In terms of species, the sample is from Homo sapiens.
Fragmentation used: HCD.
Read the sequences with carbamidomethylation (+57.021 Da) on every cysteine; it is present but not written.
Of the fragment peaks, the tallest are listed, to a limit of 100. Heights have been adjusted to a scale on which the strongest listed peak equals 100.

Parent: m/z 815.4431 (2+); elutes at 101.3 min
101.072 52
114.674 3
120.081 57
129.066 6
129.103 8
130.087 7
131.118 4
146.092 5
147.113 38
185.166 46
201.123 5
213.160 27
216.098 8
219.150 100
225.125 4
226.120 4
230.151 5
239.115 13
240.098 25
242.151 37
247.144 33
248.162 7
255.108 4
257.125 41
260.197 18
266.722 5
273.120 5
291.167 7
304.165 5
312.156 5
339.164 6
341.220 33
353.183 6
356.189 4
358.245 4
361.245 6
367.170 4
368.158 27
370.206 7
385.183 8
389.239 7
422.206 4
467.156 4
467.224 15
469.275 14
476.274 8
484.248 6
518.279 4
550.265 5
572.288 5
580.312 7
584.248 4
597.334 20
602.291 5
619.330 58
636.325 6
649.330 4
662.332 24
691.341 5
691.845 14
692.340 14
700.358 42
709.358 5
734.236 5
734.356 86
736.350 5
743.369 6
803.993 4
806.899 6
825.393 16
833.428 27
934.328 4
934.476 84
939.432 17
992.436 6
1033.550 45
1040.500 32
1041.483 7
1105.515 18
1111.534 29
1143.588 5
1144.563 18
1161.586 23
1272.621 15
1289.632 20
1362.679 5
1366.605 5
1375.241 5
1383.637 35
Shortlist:
1. VLQQQVTVN(+0.98)TEELK (confident, 99%)
Theoretical neutral mass: 1628.8621 Da
Share of listed intensity explained: 53%
Protein match: Keratin, type I cytoskeletal 20 (KRT20, P35900)
Protein positions: 267-280
Taxon: Homo sapiens
Labelled peaks:
| m/z | ion |
|---|---|
| 734.356 | y6 |
| 934.476 | y8 |
| 619.330 | y5 |
| 101.072 | immonium Q |
| 185.166 | a2 |
| 1033.550 | y9 |
| 700.358 | y12-H2O++ |
| 257.125 | QQ internal |
| 147.113 | y1 |
| 242.151 | LQ internal |
| 341.220 | b3 |
| 213.160 | b2 |
| 833.428 | y7 |
| 1161.586 | y10 |
| 597.334 | b5 |
| 260.197 | y2 |
| 1144.563 | y10-NH3 |
| 1272.621 | y11-NH3 |
| 469.275 | b4 |
| 385.183 | QQQ internal |
| 129.103 | y1-H2O |
| 580.312 | b5-NH3 |
| 370.206 | LQQ internal |
| 130.087 | y1-NH3 |
| 389.239 | y3 |
| 484.248 | QQQV internal |
| 636.325 | y11-H2O++ |
| 201.123 | VT internal |
| 709.358 | y12++ |
| 1143.588 | y10-H2O |
| 518.279 | y4 |
Probably mixed in: FVGSQATNYGEDLTK/2 at m/z 815.39, with b2 247.144, y2 248.162, b3 304.165, y3 361.245, y4 476.274, y6 662.332, b7 691.341, y10 1111.534, y13 1383.637